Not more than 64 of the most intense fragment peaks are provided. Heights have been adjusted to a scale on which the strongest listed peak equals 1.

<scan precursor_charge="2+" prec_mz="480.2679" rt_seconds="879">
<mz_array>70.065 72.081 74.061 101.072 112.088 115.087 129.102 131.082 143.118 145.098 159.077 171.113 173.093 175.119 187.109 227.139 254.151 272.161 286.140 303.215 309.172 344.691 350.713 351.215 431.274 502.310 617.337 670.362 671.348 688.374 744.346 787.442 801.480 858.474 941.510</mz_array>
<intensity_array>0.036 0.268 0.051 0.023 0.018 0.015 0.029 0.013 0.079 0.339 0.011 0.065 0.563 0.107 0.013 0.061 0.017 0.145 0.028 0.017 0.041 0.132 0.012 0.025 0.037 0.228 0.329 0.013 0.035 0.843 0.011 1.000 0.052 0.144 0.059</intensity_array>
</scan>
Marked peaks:
72.081  imm. V
74.061  a1
101.072  imm. Q
112.088  imm. R-17
143.118  int AV-28
145.098  a2
171.113  int AV
173.093  b2
175.119  y1
254.151  b3-18
272.161  b3
286.140  int VAD
303.215  y2
309.172  y5^2
344.691  y6^2
431.274  y3
502.310  y4
617.337  y5
670.362  y6-18
671.348  y6-17
688.374  y6
787.442  y7
858.474  y8
Possible peptides:
  TAVADAQKR | very strong, 99%
Modifications: none | Theoretical neutral mass: 958.5196 Da | Precursor mass error: +1.7 ppm | Bonds covered: 8 of 8 | From protein: SAP30-binding protein (SAP30BP, Q9UHR5) | Residues: 245-253 | Protein's organism: Homo sapiens | Measured neutral mass: 958.521 Da

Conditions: The sample was prepared from Homo sapiens. Recorded for this sample: extract: MHC class I immunoprecipitated peptides. Enzyme field: none; sample not digested. Measured on orbitrap.